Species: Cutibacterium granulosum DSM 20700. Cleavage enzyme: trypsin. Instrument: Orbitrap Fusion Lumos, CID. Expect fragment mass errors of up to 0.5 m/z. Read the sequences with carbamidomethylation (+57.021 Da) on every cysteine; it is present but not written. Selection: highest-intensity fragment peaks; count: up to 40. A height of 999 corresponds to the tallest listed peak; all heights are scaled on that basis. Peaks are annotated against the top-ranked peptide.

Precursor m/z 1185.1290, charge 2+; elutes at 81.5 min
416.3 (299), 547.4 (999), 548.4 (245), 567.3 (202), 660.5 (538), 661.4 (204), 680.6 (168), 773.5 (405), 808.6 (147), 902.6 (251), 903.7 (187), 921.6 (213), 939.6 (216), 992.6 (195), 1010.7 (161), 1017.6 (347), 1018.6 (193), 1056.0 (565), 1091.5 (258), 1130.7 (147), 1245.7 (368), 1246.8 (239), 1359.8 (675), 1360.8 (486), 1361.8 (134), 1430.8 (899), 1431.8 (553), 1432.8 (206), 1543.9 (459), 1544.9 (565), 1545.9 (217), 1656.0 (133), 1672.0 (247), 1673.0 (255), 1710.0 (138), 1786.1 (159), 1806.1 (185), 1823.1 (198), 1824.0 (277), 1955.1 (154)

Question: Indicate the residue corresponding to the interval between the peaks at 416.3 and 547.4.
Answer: The residue matching the gap of 131.1 is methionine (M), residue mass 131.0.

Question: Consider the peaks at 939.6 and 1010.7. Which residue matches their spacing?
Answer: The observed gap, 71.1, agrees with the residue mass of alanine (A), 71.0.

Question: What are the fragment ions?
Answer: 416.3 (y3) | 547.4 (y4) | 548.4 (y4 iso1) | 567.3 (b6-H2O) | 660.5 (y5) | 661.4 (y5 iso1) | 680.6 (y11^2 or b7-H2O) | 773.5 (y6) | 808.6 (b8-H2O) | 902.6 (y7) | 903.7 (y7 iso1) | 921.6 (b9-H2O) | 939.6 (b9) | 992.6 (b10-H2O) | 1010.7 (b10) | 1017.6 (y8) | 1018.6 (y8 iso1) | 1056.0 (y18^2) | 1091.5 (y19^2) | 1130.7 (y9) | 1245.7 (y10) | 1246.8 (y10 iso1) | 1359.8 (y11) | 1360.8 (y11 iso1) | 1430.8 (y12) | 1431.8 (y12 iso1) | 1543.9 (y13) | 1672.0 (y14) | 1673.0 (y14 iso1) | 1710.0 (b16) | 1806.1 (b17-NH3) | 1823.1 (b17) | 1824.0 (b17 iso1)

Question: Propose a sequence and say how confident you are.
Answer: {"TSAPLDLQLANDLDELIMQLR": 0.99}

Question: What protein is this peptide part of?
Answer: tRNA adenosine deaminase (L860_08955, A0A9X5LS30), residues 87 to 107 (other genes whose proteins hold it: 1).

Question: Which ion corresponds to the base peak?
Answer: The peak at m/z 547.4 belongs to y4, i.e. the last 4 residues (MQLR), charge 1+.

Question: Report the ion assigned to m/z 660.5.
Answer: Ion y5 is the peak at m/z 660.5: the last 5 residues (IMQLR), charge 1+.

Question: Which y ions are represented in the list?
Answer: y3, y4, y5, y6, y7, y8, y9, y10, y11, y12, y13, y14, y18 and y19.